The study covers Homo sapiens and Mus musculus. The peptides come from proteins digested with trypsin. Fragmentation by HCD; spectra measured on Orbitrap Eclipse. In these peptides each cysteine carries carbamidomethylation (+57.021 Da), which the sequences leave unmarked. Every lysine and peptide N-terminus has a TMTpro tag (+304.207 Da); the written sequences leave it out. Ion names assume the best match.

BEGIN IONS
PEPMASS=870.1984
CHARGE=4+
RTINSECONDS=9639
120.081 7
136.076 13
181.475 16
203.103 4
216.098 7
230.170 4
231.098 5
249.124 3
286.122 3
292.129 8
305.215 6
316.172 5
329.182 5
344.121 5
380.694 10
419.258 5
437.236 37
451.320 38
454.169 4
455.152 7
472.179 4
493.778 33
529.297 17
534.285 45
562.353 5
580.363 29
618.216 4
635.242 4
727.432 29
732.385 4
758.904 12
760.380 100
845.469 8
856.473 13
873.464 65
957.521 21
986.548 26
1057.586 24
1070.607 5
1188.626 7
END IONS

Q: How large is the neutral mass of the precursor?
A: 3476.764 Da = 4 × (m/z − 1.00728).

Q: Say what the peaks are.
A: imm(F) (120.081) | imm(Y) (136.076) | internal-TE-CO (203.103) | internal-TN (216.098) | internal-TE (231.098) | internal-YQ (292.129) | whole tag (305.215) | internal-TNL (329.182) | internal-NND (344.121) | b1 (419.258) | y1 (451.320) | internal-QNND (472.179) | b2 (534.285) | y2-H2O (562.353) | y2 (580.363) | y3 (727.432) | a4 (732.385) | b4 (760.380) | a5 (845.469) | y4 (856.473) | b5 (873.464) | y5 (957.521) | b6 (986.548) | b7 (1057.586) | y6 (1070.607) | b8 (1188.626)

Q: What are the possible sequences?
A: NDPEILAMTNLVSAYQNNDITEFEK (near certain, 99%)

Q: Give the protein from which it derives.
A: COP9 signalosome complex subunit 2 (COPS2, P61201, Homo sapiens), residues 304 to 328 (shared; other genes: 1).

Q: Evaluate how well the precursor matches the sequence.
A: Calculation gives m/z 870.1980, hence an error of +0.4 ppm.

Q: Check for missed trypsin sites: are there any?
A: Zero missed sites.